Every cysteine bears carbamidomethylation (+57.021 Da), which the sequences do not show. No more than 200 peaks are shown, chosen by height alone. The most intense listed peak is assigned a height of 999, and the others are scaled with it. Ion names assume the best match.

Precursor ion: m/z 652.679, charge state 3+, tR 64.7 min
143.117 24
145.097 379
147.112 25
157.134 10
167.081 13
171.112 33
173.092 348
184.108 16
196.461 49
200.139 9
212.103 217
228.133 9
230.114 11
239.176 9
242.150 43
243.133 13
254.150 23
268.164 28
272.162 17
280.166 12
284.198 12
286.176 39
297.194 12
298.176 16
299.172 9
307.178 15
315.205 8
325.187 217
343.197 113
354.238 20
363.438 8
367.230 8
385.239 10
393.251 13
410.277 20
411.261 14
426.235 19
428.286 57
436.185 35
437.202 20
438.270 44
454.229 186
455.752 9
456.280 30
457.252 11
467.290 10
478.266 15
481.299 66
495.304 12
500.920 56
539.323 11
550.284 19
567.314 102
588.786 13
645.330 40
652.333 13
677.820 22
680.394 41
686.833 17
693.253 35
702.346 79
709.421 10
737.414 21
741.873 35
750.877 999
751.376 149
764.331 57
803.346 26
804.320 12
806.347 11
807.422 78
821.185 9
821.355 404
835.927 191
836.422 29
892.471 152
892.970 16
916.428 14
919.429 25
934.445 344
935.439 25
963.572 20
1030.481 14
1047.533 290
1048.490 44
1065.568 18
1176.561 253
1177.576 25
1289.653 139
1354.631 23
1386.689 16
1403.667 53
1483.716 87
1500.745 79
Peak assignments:
m/z 147.112: y(1)
m/z 436.185: y(3)
m/z 764.331: y(6)
m/z 821.355: y(7)
m/z 934.445: y(8)
m/z 1047.533: y(9)
m/z 1176.561: y(10)
m/z 588.786: y(10)++
m/z 1289.653: y(11)
m/z 645.330: y(11)++
m/z 702.346: y(12)++
m/z 1500.745: y(13)
m/z 750.877: y(13)++
m/z 807.422: y(14)++
m/z 835.927: y(15)++
m/z 892.471: y(16)++
m/z 173.092: b(2)
m/z 286.176: b(3)
m/z 343.197: b(4)
m/z 456.280: b(5)
m/z 803.346: y(7)-H2O
m/z 916.428: y(8)-H2O
m/z 1483.716: y(13)-NH3
m/z 741.873: y(13)-H2O++
m/z 268.164: b(3)-H2O
m/z 325.187: b(4)-H2O
m/z 438.270: b(5)-H2O
m/z 145.097: a(2)
m/z 428.286: a(5)
m/z 143.117: int. LG-CO
m/z 171.112: int. LG
m/z 184.108: int. PN-CO
m/z 200.139: int. NL-CO
m/z 212.103: int. PN
m/z 228.133: int. NL
m/z 242.150: int. ALG
m/z 243.133: int. LE
m/z 284.198: int. LGL
m/z 454.229: int. PNLE
m/z 567.314: int. PNLEI
m/z 680.394: int. PNLEII
m/z 751.376: y(13)++ M+1
m/z 836.422: y(15)++ M+1
m/z 892.970: y(16)++ M+1
Suggested sequence: TALGLPNLEIIGGRDCEK (prob. 99%)
Calculated mass: 1955.0146 Da
Bonds covered: 13 of 17
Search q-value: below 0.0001
Protein: hydroxyacylglutathione hydrolase (SMACR_02597, A0A8S9A722)
Taxon: Sordaria macrospora

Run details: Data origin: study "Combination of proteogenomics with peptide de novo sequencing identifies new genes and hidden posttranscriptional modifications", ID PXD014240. This one is from Sordaria macrospora. Conditions of this sample: strain: R19027 (wild type); genotype: wild type; genome: PRJNA391581; material: mycelium; time: 7 days; medium: BMM liquid medium; method: trypsin digestion, pH 8. The peptides result from digestion with trypsin.